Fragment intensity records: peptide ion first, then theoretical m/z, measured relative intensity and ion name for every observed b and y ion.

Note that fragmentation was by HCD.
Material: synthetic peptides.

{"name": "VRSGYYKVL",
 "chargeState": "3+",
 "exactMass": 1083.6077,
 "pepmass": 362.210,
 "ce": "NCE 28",
 "peak_list": {"854.452": [6, "b7"], "726.357": [15, "b6"], "563.294": [32, "b5"], "522.329": [23, "y4"], "493.277": [6, "y8 2+"], "477.264": [15, "b8 2+"], "427.730": [9, "b7 2+"], "400.230": [100, "b4"], "359.265": [27, "y3"], "343.209": [8, "b3"], "261.668": [4, "y4 2+"], "231.170": [7, "y2"], "200.619": [2, "b4 2+"], "132.102": [12, "y1"]}}

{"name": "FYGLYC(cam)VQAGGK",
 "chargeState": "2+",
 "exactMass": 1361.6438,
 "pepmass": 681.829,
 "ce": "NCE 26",
 "peak_list": {"1215.583": [6, "y11"], "1102.503": [1, "b9"], "1052.519": [100, "y10"], "995.498": [12, "y9"], "882.414": [84, "y8"], "804.339": [1, "b6"], "719.350": [40, "y7"], "644.308": [3, "b5"], "608.295": [11, "y11 2+"], "559.320": [12, "y6"], "526.763": [3, "y10 2+"], "498.253": [3, "y9 2+"], "481.245": [9, "b4"], "460.251": [10, "y5"], "441.711": [8, "y8 2+"], "368.160": [52, "b3"], "332.193": [12, "y4"], "311.139": [32, "b2"], "261.156": [8, "y3"], "204.134": [3, "y2"], "147.113": [5, "y1"]}}

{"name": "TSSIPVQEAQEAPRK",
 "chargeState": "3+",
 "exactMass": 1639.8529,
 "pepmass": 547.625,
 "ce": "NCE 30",
 "peak_list": {"1252.664": [3, "y11"], "1155.612": [2, "y10"], "1056.543": [9, "y9"], "928.485": [7, "y8"], "799.442": [6, "y7"], "770.410": [2, "y14 2+"], "728.405": [6, "y6"], "726.894": [7, "y13 2+"], "683.378": [9, "y12 2+"], "626.836": [100, "y11 2+"], "600.346": [6, "y5"], "578.309": [5, "y10 2+"], "528.775": [8, "y9 2+"], "471.304": [5, "y4"], "400.267": [6, "y3"], "389.203": [2, "b4"], "276.119": [6, "b3"], "189.087": [7, "b2"], "147.113": [2, "y1"]}}

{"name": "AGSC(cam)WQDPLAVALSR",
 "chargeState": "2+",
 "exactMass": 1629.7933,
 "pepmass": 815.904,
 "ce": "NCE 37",
 "peak_list": {"1255.679": [8, "y11"], "1069.600": [16, "y10"], "941.541": [21, "y9"], "826.515": [100, "y8"], "729.462": [3, "y7"], "616.378": [9, "y6"], "562.208": [2, "b5"], "545.341": [9, "y5"], "446.272": [19, "y4"], "376.129": [4, "b4"], "375.235": [5, "y3"], "262.151": [6, "y2"], "216.098": [3, "b3"], "175.119": [8, "y1"], "129.066": [3, "b2"]}}

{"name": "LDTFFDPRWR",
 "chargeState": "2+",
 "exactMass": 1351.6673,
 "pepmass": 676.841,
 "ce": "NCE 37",
 "peak_list": {"620.299": [6, "y9 2+"], "614.352": [100, "y4"], "562.785": [50, "y8 2+"], "361.198": [22, "y2"], "330.166": [28, "b3"], "229.118": [50, "b2"], "175.119": [33, "y1"]}}